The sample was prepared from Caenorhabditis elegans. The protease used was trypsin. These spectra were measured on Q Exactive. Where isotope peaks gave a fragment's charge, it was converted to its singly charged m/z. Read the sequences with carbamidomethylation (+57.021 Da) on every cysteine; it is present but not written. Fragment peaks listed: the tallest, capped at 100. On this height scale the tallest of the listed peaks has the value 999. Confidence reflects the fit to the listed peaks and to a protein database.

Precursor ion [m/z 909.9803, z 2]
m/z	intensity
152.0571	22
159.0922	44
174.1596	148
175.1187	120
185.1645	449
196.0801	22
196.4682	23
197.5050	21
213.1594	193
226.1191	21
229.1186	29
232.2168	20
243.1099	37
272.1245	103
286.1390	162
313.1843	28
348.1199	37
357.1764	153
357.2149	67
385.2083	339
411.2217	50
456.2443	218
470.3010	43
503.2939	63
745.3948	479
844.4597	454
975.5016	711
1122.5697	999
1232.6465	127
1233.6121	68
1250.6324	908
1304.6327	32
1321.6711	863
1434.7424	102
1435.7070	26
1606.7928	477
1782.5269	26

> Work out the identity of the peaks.
175.1187 → y1
503.2939 → y4
745.3948 → y6
1122.5697 → y9
1250.6324 → y10
1321.6711 → y11
1434.7424 → y12
1606.7928 → y14
213.1594 → b2
385.2083 → b4
844.4597 → b8
975.5016 → b9
1233.6121 → y10-NH3
1304.6327 → y11-NH3
185.1645 → a2
357.2149 → a4
229.1186 → internal-DL
243.1099 → internal-QN
272.1245 → internal-VGD
286.1390 → internal-GDL
313.1843 → internal-LAQ
357.1764 → internal-GDLA

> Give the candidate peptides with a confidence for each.
IVGDLAQFMVQNNLTR, probability 0.99

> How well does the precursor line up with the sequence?
Referenced to the computed m/z of 909.9802, the error is +0.1 ppm.

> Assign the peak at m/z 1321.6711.
You are looking at y11 at m/z 1321.6711, which corresponds to the last 11 residues (AQFMVQNNLTR), charge 1+.